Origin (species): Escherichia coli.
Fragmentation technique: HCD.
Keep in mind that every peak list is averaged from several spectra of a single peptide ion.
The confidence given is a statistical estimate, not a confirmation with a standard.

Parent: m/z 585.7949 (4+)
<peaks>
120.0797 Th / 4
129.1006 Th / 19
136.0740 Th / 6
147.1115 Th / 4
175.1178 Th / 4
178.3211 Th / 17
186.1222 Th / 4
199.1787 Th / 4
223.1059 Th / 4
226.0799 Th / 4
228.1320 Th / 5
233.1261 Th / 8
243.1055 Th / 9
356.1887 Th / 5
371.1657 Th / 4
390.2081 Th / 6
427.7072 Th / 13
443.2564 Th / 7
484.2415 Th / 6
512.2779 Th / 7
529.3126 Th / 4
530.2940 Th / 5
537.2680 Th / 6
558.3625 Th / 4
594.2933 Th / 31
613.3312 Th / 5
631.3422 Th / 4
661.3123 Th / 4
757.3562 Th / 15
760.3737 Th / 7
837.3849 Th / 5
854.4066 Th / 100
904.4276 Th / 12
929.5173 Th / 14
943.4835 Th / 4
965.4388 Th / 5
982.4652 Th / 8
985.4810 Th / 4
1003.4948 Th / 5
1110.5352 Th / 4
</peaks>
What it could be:
1. GKGTVSTESGVLNQQPYGFNTR	99%
Mods: none | Molecular formula: C100H158N30O35 | Order not shown by the fragments: G1-K2, G3-V5, T7-E8, S9-G10, L12-Q14, N20-T21
Explained peaks:
| m/z | ion |
|---|---|
| 120.0797 | imm F |
| 136.0740 | imm Y |
| 175.1178 | y1+ |
| 186.1222 | b2+ |
| 228.1320 | internal LN |
| 243.1055 | internal NQ |
| 356.1887 | internal LNQ |
| 371.1657 | internal NQQ |
| 390.2081 | y3+ |
| 427.7072 | y7++ |
| 443.2564 | b5+ |
| 484.2415 | internal LNQQ |
| 512.2779 | b6-H2O+ |
| 530.2940 | b6+ |
| 537.2680 | y4+ |
| 594.2933 | y5+ |
| 613.3312 | b7-H2O+ |
| 757.3562 | y6+ |
| 760.3737 | b8+ |
| 837.3849 | y7-NH3+ |
| 854.4066 | y7+ |
| 904.4276 | b10+ |
| 965.4388 | y8-NH3+ |
| 982.4652 | y8+ |
| 985.4810 | b11-H2O+ |
| 1003.4948 | b11+ |